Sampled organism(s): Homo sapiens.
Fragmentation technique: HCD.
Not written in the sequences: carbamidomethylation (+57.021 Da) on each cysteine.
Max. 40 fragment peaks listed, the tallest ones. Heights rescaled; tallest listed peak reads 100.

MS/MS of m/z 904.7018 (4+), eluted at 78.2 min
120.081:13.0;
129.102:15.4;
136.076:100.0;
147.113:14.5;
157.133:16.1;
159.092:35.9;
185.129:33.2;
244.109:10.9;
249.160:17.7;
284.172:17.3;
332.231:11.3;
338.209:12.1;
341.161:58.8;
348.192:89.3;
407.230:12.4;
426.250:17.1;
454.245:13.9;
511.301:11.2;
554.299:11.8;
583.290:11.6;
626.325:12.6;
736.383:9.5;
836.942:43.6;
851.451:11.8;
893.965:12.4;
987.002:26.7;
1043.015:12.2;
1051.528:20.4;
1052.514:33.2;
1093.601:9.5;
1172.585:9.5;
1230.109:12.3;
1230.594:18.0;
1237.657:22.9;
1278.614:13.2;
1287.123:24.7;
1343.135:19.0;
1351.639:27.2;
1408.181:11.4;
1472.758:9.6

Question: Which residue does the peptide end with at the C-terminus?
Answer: K, lysine.

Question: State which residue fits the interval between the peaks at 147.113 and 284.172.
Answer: That is a gap of 137.059, so it matches histidine (H) (residue mass 137.059).

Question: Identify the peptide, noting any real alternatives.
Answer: ALYIPGWIENDEIQ[+0.9840]WNPPRPEINKDDVQHK 0.98

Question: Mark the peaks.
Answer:
  136.076 Y immonium
  348.192 b3+
  341.161 internal PGW
  836.942 y14++
  159.092 W immonium
  185.129 b2+
  1052.514 y26+++
  1351.639 y22++
  987.002 y16++
  1287.123 y21++
  1051.528 y17++
  1343.135 y22-NH3++
  284.172 y2+
  157.133 a2+
  129.102 y1-H2O+
  147.113 y1+
  454.245 internal IPGW
  1278.614 y21-NH3++
  626.325 y5+
  893.965 y15++
  1230.109 y20++
  1043.015 y17-NH3++
  583.290 internal PGWIE
  1408.181 y23++
  511.301 y4+
  244.109 internal GW
  1172.585 y19++